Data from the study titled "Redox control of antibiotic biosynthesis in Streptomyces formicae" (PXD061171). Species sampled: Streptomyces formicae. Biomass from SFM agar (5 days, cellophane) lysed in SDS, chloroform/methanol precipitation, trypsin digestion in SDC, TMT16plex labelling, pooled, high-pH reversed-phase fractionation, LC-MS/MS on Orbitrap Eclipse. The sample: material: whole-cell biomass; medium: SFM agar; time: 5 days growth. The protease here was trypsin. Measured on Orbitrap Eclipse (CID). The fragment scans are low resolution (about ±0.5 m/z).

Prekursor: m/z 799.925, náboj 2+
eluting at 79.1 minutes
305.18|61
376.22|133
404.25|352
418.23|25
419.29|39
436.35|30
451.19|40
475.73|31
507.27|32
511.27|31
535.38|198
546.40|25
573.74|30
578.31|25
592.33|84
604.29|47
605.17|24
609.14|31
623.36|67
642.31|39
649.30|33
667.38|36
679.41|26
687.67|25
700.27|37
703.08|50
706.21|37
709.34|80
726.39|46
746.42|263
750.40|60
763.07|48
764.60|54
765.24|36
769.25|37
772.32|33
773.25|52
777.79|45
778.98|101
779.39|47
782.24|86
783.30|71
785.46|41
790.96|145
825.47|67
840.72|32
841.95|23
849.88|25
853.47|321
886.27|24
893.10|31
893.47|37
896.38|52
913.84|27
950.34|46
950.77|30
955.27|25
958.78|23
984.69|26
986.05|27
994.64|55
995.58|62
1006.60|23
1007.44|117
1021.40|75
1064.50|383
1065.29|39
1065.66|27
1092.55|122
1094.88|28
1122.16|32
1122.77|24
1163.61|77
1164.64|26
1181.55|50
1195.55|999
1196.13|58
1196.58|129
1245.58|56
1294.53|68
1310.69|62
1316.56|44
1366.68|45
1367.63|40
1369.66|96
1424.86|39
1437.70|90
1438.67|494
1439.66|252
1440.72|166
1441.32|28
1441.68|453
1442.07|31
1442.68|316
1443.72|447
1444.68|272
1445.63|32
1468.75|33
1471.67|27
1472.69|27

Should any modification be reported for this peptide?
Yes, the peptide carries a TMTpro tag on the N-terminus.

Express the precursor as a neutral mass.
From (m/z − 1.00728) × 2 we get 1597.835 Da.

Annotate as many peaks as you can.
1195.55 (y13), 1064.50 (y12), 404.25 (b1), 853.47 (b6), 746.42 (y8), 535.38 (b2), 790.96 (parent-H2O++), 376.22 (a1), 1092.55 (b9), 1007.44 (y11), 592.33 (b3), 1163.61 (b10), 825.47 (a6), 1310.69 (b11), 1424.86 (b13), 893.47 (y9), 436.35 (y4), 1164.64 (b10 iso1), 418.23 (y4-H2O), 578.31 (y6)

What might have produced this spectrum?
[+304.2071]-VMGGGFPAAAFGGR [99%]

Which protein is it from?
Glutamate-1-semialdehyde 2,1-aminomutase (hemL, A0ABY3WGP3), residues 275 to 288.